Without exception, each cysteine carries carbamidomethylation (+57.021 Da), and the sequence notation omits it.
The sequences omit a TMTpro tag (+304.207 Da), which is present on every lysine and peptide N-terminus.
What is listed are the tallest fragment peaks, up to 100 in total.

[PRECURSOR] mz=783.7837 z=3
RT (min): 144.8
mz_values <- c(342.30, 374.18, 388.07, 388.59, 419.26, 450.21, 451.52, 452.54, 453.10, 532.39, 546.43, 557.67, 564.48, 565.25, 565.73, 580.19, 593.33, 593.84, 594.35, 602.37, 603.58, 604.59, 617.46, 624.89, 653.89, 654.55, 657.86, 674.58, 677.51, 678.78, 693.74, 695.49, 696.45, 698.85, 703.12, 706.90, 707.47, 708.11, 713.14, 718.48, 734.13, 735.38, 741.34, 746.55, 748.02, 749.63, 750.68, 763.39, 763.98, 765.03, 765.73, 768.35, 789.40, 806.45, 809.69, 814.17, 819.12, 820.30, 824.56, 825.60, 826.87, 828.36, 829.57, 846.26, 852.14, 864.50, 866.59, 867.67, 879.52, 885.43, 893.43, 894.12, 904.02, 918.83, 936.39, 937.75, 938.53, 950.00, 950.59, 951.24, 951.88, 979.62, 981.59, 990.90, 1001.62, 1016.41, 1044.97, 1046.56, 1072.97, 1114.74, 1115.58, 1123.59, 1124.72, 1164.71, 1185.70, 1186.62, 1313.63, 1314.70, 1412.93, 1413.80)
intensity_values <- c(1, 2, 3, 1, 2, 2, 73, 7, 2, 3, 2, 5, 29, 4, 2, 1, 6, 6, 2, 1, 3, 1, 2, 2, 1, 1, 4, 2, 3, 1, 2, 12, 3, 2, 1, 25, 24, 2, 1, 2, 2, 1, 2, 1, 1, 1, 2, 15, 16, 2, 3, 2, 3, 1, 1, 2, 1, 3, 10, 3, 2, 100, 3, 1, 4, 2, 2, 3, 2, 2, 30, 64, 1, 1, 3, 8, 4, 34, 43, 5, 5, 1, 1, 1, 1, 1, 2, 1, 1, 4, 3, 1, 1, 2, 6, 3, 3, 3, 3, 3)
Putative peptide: NLAADPDLAQVLEMLK, secure, 99%
Molecular formula: C92[13C]14H179N21[15N]4O31S | Bond coverage: 12 of 15 | Protein: N-sulfoglucosamine sulfohydrolase (Sgsh, Q9JHK6) | Protein positions: 450-465 | Neutral mass: 2348.329 Da | Order not fixed by the main ion series: N1-L2, P6-L8
Labelled peaks: 451.52 y(1) | 452.54 y(1)+i | 532.39 b(2) | 546.43 y(2)-18 | 564.48 y(2) | 603.58 b(3) | 604.59 b(3)+i | 674.58 b(4) | 677.51 y(3)-18 | 695.49 y(3) | 696.45 y(3)+i | 706.90 b(11)(2+) | 763.39 b(12)(2+) | 789.40 b(5) | 824.56 y(4) | 825.60 y(4)+i | 828.36 b(13)(2+) | 893.43 b(14)(2+) | 937.75 y(5) | 950.00 b(15)(2+) | 1114.74 b(8) | 1115.58 b(8)+i | 1185.70 b(9) | 1186.62 b(9)+i | 1313.63 b(10) | 1314.70 b(10)+i | 1412.93 b(11)

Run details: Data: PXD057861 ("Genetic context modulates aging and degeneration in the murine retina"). Derived from Mus musculus. Proteomics part of a multi-omics study of retinal aging across nine genetically diverse mouse strains (C57BL/6J, 129S1/SvImJ, NZO/HlLtJ, WSB/EiJ, CAST/EiJ, PWK/PhJ, NOD/ShiLtJ, A/J, BALB/cJ) at 4, 12 and 18+ months in both sexes. Retinal samples were randomized into TMTpro 16-plex multiplexes with a pooled carrier channel, so each run mixes strains and ages. Enzyme: trypsin. Fragmentation by CID; spectra measured on Orbitrap Eclipse. MS2 resolution: low (0.5 m/z tolerance).